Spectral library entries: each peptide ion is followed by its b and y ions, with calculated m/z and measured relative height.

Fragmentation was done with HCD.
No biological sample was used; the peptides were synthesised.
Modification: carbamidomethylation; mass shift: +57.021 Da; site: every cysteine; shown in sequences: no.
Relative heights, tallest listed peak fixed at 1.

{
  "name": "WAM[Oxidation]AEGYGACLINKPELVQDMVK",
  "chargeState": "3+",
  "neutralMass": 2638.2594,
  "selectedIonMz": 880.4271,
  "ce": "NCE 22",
  "peaks": {"147.11": [0.08, "y1"], "246.18": [0.03, "y2"], "258.12": [0.35, "b2"], "377.22": [0.05, "y3"], "405.16": [0.49, "b3"], "476.20": [0.22, "b4"], "492.25": [0.05, "y4"], "529.78": [0.03, "y9²⁺"], "593.83": [0.07, "y10²⁺"], "605.24": [0.35, "b5"], "620.31": [0.05, "y5"], "650.85": [0.09, "y11²⁺"], "662.26": [0.06, "b6"], "707.39": [0.07, "y12²⁺"], "719.38": [0.03, "y6"], "763.93": [0.04, "y13²⁺"], "825.32": [0.11, "b7"], "843.95": [0.11, "y14²⁺"], "879.47": [0.11, "y15²⁺"], "907.98": [0.57, "y16²⁺"], "953.38": [0.03, "b9"], "989.51": [0.21, "y17²⁺"], "1010.49": [0.03, "b18²⁺"], "1018.02": [1.00, "y18²⁺"], "1058.56": [0.26, "y9"], "1074.52": [0.05, "b19²⁺"], "1082.54": [0.43, "y19²⁺"], "1118.06": [0.66, "y20²⁺"], "1191.58": [0.52, "y21²⁺"], "1227.10": [0.19, "y22²⁺"], "1247.08": [0.04, "b22²⁺"], "1300.69": [0.07, "y11"], "1339.58": [0.04, "b12"]}
}

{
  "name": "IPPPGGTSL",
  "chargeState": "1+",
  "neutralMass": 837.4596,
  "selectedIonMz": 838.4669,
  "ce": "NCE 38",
  "peaks": {"211.14": [0.12, "b2"], "219.13": [0.03, "y2"], "308.20": [0.03, "b3"], "320.18": [0.01, "y3"], "434.22": [0.01, "y5"], "531.28": [0.33, "y6"], "628.33": [1.00, "y7"], "707.37": [0.02, "b8"], "725.38": [0.30, "y8"]}
}

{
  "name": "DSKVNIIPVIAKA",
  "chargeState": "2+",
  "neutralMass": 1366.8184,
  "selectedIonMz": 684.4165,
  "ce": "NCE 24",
  "peaks": {"203.07": [0.02, "b2"], "218.15": [0.34, "y2"], "289.19": [0.41, "y3"], "331.16": [0.32, "b3"], "385.72": [0.02, "b7²⁺"], "402.27": [0.16, "y4"], "430.23": [0.66, "b4"], "434.25": [0.07, "b8²⁺"], "483.78": [0.09, "b9²⁺"], "501.34": [0.02, "y5"], "540.33": [0.09, "b10²⁺"], "544.27": [0.13, "b5"], "575.85": [0.06, "b11²⁺"], "583.39": [0.40, "y11²⁺"], "598.39": [1.00, "y6"], "626.90": [0.88, "y12²⁺"], "639.89": [0.04, "b12²⁺"], "657.36": [0.41, "b6"], "711.48": [0.51, "y7"], "770.44": [0.66, "b7"], "824.56": [0.18, "y8"], "867.49": [0.02, "b8"], "938.60": [0.85, "y9"], "966.56": [0.23, "b9"], "1037.67": [0.51, "y10"], "1079.65": [0.32, "b10"], "1150.68": [0.35, "b11"]}
}

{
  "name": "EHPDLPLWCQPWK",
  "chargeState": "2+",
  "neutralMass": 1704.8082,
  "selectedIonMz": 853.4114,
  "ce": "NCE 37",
  "peaks": {"147.11": [0.04, "y1"], "267.11": [1.00, "b2"], "333.19": [0.13, "y2"], "364.16": [0.04, "b3"], "430.24": [0.40, "y3"], "479.19": [0.10, "b4"], "557.78": [0.03, "y8²⁺"], "592.27": [0.09, "b5"], "718.33": [0.18, "y5"], "802.41": [0.05, "b7"], "904.41": [0.17, "y6"], "988.49": [0.02, "b8"], "1017.50": [0.06, "y7"], "1114.55": [0.34, "y8"], "1148.52": [0.01, "b9"], "1227.63": [0.08, "y9"], "1342.66": [0.01, "y10"], "1439.71": [0.14, "y11"]}
}

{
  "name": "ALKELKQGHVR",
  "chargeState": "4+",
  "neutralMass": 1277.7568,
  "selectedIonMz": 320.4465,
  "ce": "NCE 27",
  "peaks": {"175.12": [0.68, "y1"], "274.19": [0.31, "y2"], "362.71": [0.55, "y6²⁺"], "365.55": [0.51, "y9³⁺"], "403.25": [0.33, "y10³⁺"], "411.25": [0.21, "y3"], "419.26": [0.18, "y7²⁺"], "468.27": [1.00, "y4"], "483.78": [0.54, "y8²⁺"], "547.83": [0.49, "y9²⁺"], "596.33": [0.91, "y5"]}
}

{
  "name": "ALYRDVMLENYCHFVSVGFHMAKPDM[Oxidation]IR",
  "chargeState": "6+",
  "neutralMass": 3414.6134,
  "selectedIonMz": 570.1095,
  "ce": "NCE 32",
  "peaks": {"175.12": [0.40, "y1"], "185.13": [0.49, "b2"], "288.20": [0.20, "y2"], "324.16": [0.14, "y5²⁺"], "372.19": [0.24, "y9³⁺"], "421.21": [0.08, "y10³⁺"], "440.22": [0.13, "y11³⁺"], "473.24": [0.07, "y12³⁺"], "489.25": [0.32, "y8²⁺"], "502.25": [0.09, "y13³⁺"], "504.29": [0.06, "b4"], "535.27": [0.22, "y14³⁺"], "550.27": [0.10, "y4"], "557.78": [0.44, "y9²⁺"], "619.32": [0.66, "b5"], "629.98": [0.28, "y16³⁺"], "631.31": [0.23, "y10²⁺"], "647.32": [0.99, "y5"], "659.82": [0.47, "y11²⁺"], "683.33": [0.20, "y17³⁺"], "709.36": [0.17, "y12²⁺"], "718.39": [1.00, "b6"], "737.68": [0.15, "y18³⁺"], "752.87": [0.54, "y13²⁺"], "775.41": [0.21, "y6"], "775.70": [0.45, "y19³⁺"], "802.41": [0.22, "y14²⁺"], "813.72": [0.24, "b20³⁺"], "818.71": [0.31, "y20³⁺"], "846.45": [0.32, "y7"], "849.43": [0.63, "b7"], "856.40": [0.17, "y21³⁺"], "875.94": [0.29, "y15²⁺"], "944.47": [0.11, "y16²⁺"], "977.49": [0.20, "y8"]}
}

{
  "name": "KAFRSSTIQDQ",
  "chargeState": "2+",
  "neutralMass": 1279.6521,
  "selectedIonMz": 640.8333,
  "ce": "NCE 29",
  "peaks": {"147.08": [0.37, "y1"], "200.14": [0.03, "b2"], "262.10": [0.32, "y2"], "389.71": [0.02, "b7²⁺"], "390.16": [0.18, "y3"], "446.26": [0.10, "b8²⁺"], "503.25": [0.03, "y4"], "503.31": [0.03, "b4"], "510.29": [0.41, "b9²⁺"], "567.80": [1.00, "b10²⁺"], "590.34": [0.02, "b5"], "677.37": [0.04, "b6"], "778.42": [0.07, "b7"], "891.50": [0.36, "b8"], "934.46": [0.02, "y8"], "1019.56": [0.32, "b9"], "1081.53": [0.05, "y9"], "1134.59": [0.17, "b10"], "1152.56": [0.08, "y10"]}
}

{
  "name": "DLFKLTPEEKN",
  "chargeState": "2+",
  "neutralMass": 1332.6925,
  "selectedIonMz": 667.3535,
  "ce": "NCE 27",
  "peaks": {"133.06": [0.20, "y1"], "229.12": [0.63, "b2"], "261.16": [0.55, "y2"], "376.19": [0.33, "b3"], "390.20": [0.40, "y3"], "472.76": [0.01, "b8²⁺"], "479.76": [0.24, "y8²⁺"], "504.28": [0.19, "b4"], "519.24": [0.03, "y4"], "553.30": [0.61, "y9²⁺"], "601.33": [0.17, "b10²⁺"], "609.84": [0.31, "y10²⁺"], "616.29": [1.00, "y5"], "717.34": [0.62, "y6"], "718.41": [0.86, "b6"], "815.47": [0.02, "b7"], "830.43": [0.53, "y7"], "944.51": [0.30, "b8"], "958.52": [0.35, "y8"], "1073.55": [0.45, "b9"], "1105.59": [0.14, "y9"], "1201.65": [0.02, "b10"]}
}